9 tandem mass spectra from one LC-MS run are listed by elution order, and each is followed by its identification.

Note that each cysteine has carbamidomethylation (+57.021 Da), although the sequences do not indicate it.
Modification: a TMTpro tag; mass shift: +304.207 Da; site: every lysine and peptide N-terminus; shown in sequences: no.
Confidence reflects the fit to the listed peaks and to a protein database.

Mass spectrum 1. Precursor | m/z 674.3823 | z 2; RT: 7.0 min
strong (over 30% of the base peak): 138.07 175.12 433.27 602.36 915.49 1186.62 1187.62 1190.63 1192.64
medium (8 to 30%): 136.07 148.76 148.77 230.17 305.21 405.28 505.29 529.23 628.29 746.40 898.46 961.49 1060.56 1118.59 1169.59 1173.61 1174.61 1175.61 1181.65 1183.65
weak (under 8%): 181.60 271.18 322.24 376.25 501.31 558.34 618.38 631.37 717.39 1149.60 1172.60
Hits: {"QPTDTNVIR": "99%"}
Molecular formula: C51[13C]7H99N15[15N]2O19 | Mass error: +1.6 ppm | Neutral mass: 1346.750 Da
Fragment assignments: y1+ 175.12; y2-NH3+ 271.18; whole tag 305.21; a1+ 405.28; b1+ 433.27; y4+ 501.31; internal PTDTN 529.23; y5+ 602.36; internal PTDTNV 628.29; b3+ 631.37; y6+ 717.39; b4+ 746.40; y8-NH3+ 898.46; y8+ 915.49; b6+ 961.49; b7+ 1060.56

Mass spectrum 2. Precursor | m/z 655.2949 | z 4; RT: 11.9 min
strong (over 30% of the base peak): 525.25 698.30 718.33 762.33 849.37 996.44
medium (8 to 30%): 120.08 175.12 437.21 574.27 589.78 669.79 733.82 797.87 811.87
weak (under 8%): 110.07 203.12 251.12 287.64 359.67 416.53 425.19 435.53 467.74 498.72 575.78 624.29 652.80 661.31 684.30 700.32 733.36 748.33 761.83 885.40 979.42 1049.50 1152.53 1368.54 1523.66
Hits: {"RECPSDECGAGVFMGSHFDR": "99%"}
Molecular formula: C102[13C]7H165N31[15N]2O36S3 | Mass error: +2.8 ppm | Neutral mass: 2617.150 Da
Fragment assignments: imm H 110.07; imm F 120.08; y1+ 175.12; y4++ 287.64; y6++ 359.67; y7++ 425.19; y3+ 437.21; b5++ 467.74; y8++ 498.72; b6++ 525.25; y4+ 574.27; b7++ 589.78; y5+ 661.31; b8++ 669.79; b9++ 698.30; y6-H2O+ 700.32; y6+ 718.33; b3-NH3+ 733.36; b10++ 733.82; b11++ 762.33; b12++ 811.87; y7+ 849.37; b13++ 885.40; y8+ 996.44; b6+ 1049.50; y10+ 1152.53; b11+ 1523.66

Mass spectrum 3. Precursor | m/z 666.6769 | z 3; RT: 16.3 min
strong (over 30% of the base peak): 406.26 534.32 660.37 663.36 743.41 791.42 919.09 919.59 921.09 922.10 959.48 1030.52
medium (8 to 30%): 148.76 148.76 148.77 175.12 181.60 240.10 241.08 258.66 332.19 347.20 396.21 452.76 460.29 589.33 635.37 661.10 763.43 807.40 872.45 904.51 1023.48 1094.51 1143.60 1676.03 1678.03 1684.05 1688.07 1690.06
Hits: {"TQEQLASEM[Oxidation]AELTAR": "99%"}
Molecular formula: C76[13C]7H141N21[15N]2O31S | Mass error: +1.4 ppm | Neutral mass: 1997.009 Da
Fragment assignments: y1+ 175.12; y3+ 347.20; b1+ 406.26; y4+ 460.29; b2+ 534.32; y5+ 589.33; a3+ 635.37; y6+ 660.37; b3+ 663.36; y7-CH4SO+ 743.41; a4+ 763.43; b4+ 791.42; y7+ 807.40; y8-CH4SO+ 872.45; b5+ 904.51; y9-CH4SO+ 959.48; y9+ 1023.48; y10-CH4SO+ 1030.52; y10+ 1094.51; y11-CH4SO+ 1143.60

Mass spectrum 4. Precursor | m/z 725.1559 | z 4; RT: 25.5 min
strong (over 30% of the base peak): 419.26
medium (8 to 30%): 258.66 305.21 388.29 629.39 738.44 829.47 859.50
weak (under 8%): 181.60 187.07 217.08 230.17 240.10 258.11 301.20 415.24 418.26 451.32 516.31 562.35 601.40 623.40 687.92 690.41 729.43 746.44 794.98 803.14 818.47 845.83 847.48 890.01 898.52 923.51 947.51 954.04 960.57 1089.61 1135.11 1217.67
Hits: {"NPLPSKETIEQEKQAGES": "99%"}
Molecular formula: C107[13C]21H212N26[15N]6O42 | Mass error: -0.6 ppm | Neutral mass: 2896.594 Da
Fragment assignments: internal GE 187.07; y2-H2O+ 217.08; internal EQ-H2O 240.10; internal EQ 258.11; whole tag 305.21; b1+ 419.26; b2+ 516.31; internal KE 562.35; a3+ 601.40; b6++ 623.40; b3+ 629.39; b7++ 687.92; internal QEK 690.41; b8-H2O++ 729.43; b8++ 738.44; internal PSKE 746.44; b9++ 794.98; b13+++ 803.14; internal QEKQ 818.47; b14+++ 845.83; internal PSKET 847.48; b10++ 859.50; y6+ 923.51; internal PSKETI 960.57; y15++ 1135.11

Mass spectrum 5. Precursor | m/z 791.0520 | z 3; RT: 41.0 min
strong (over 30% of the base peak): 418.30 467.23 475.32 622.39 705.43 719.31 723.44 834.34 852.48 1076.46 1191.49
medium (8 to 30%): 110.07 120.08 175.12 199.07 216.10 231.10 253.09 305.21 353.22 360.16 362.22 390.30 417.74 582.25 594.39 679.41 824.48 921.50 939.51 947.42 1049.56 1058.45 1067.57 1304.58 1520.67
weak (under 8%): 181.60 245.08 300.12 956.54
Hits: {"LGFTESQIDEIDHDYER": "99%"}
Molecular formula: C97[13C]7H156N24[15N]2O37 | Mass error: +1.7 ppm | Neutral mass: 2370.134 Da
Fragment assignments: imm H 110.07; imm F 120.08; y1+ 175.12; internal SQ 216.10; internal TE 231.10; internal DE 245.08; internal DH 253.09; whole tag 305.21; y5++ 360.16; a1+ 390.30; b1+ 418.30; y3+ 467.23; b2+ 475.32; y4+ 582.25; a3+ 594.39; b3+ 622.39; b4-H2O+ 705.43; y5+ 719.31; b4+ 723.44; a5+ 824.48; y6+ 834.34; b5+ 852.48; b6-H2O+ 921.50; b6+ 939.51; y7+ 947.42; b7-H2O+ 1049.56; y8-H2O+ 1058.45; b7+ 1067.57; y8+ 1076.46; y9+ 1191.49; y10+ 1304.58

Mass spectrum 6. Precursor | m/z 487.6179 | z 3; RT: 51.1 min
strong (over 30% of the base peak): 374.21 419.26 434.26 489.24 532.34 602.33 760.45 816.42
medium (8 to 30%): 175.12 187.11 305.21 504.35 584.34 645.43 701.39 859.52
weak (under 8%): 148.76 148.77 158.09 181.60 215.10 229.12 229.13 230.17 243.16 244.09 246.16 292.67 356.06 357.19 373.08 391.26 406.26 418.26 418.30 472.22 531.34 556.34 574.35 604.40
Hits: {"NLLDVIDQAR": "99%"}
Molecular formula: C57[13C]7H110N16[15N]2O20 | Mass error: -0.0 ppm | Neutral mass: 1459.832 Da
Fragment assignments: y1-NH3+ 158.09; y1+ 175.12; internal DV-CO 187.11; internal DV 215.10; internal LD 229.12; y2-NH3+ 229.13; internal DQ 244.09; y2+ 246.16; whole tag 305.21; y3-NH3+ 357.19; y3+ 374.21; a1+ 391.26; b1+ 419.26; y4-NH3+ 472.22; y4+ 489.24; a2+ 504.35; b2+ 532.34; y5+ 602.33; b3+ 645.43; y6+ 701.39; b4+ 760.45; y7+ 816.42; b5+ 859.52

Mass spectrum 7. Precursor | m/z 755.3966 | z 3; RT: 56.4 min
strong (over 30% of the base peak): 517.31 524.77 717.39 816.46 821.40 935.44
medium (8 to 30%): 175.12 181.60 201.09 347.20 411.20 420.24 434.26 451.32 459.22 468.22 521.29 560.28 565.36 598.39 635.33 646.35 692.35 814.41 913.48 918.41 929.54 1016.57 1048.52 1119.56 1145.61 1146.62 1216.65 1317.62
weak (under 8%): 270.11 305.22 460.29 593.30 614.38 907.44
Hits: {"DTNGENIAESLVAEGLATR": "99%"}
Molecular formula: C88[13C]7H159N25[15N]2O36 | Mass error: +2.8 ppm | Neutral mass: 2263.168 Da
Fragment assignments: y1+ 175.12; internal AE 201.09; whole tag 305.22; y3+ 347.20; b1+ 420.24; y4+ 460.29; y5+ 517.31; b2+ 521.29; b3+ 635.33; y6+ 646.35; b4+ 692.35; y7+ 717.39; y8+ 816.46; b5+ 821.40; a6+ 907.44; b6-NH3+ 918.41; y9+ 929.54; b6+ 935.44; y10+ 1016.57; b7+ 1048.52; b8+ 1119.56; y11+ 1145.61; y11+ isotope 1146.62; y12+ 1216.65; b10-H2O+ 1317.62

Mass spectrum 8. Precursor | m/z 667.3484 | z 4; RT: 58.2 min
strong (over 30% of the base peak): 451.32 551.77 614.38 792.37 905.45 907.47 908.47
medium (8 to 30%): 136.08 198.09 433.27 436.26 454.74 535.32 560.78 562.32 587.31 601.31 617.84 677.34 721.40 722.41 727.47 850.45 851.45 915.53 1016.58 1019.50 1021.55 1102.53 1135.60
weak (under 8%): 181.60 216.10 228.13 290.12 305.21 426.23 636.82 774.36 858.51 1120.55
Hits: {"GAEDDLNTVAAGTMTGMLYK": "99%"}
Molecular formula: C102[13C]14H190N24[15N]4O38S2 | Mass error: +2.1 ppm | Neutral mass: 2665.364 Da
Fragment assignments: imm Y 136.08; internal NT-H2O 198.09; internal NT 216.10; internal LN 228.13; internal GTM 290.12; whole tag 305.21; b2+ 433.27; y1+ 451.32; b3+ 562.32; y2+ 614.38; b4+ 677.34; y3+ 727.47; b5-H2O+ 774.36; b5+ 792.37; y4+ 858.51; b6+ 905.45; y5+ 915.53; y6+ 1016.58; b7+ 1019.50; b8-H2O+ 1102.53; b8+ 1120.55

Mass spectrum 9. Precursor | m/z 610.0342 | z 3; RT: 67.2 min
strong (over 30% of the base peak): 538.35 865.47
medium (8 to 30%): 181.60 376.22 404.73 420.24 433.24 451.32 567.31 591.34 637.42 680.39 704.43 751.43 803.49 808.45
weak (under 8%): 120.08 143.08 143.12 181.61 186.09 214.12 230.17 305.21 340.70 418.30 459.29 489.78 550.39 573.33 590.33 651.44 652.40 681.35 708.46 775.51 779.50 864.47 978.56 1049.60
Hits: {"DFLAGGIAAAVSK": "99%"}
Molecular formula: C71[13C]14H140N16[15N]4O23 | Mass error: +3.1 ppm | Neutral mass: 1827.081 Da
Fragment assignments: imm F 120.08; internal AA 143.08; internal AGG 186.09; internal AAA 214.12; whole tag 305.21; b1+ 420.24; y1+ 451.32; y2+ 538.35; b2+ 567.31; y3+ 637.42; a3+ 652.40; b3+ 680.39; y4+ 708.46; b4+ 751.43; y5+ 779.50; b5+ 808.45; b6+ 865.47; b7+ 978.56; b8+ 1049.60

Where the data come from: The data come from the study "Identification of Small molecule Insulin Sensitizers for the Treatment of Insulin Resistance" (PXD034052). organism=Mus musculus. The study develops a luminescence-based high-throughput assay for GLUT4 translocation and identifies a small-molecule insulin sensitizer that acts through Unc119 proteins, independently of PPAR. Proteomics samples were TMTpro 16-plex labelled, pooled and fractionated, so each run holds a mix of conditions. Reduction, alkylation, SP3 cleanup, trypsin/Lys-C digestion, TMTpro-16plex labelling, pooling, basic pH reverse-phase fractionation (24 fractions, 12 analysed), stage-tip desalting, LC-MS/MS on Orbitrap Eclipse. Digestion protease: trypsin. Fragmentation was carried out by HCD, with Orbitrap Eclipse as the instrument.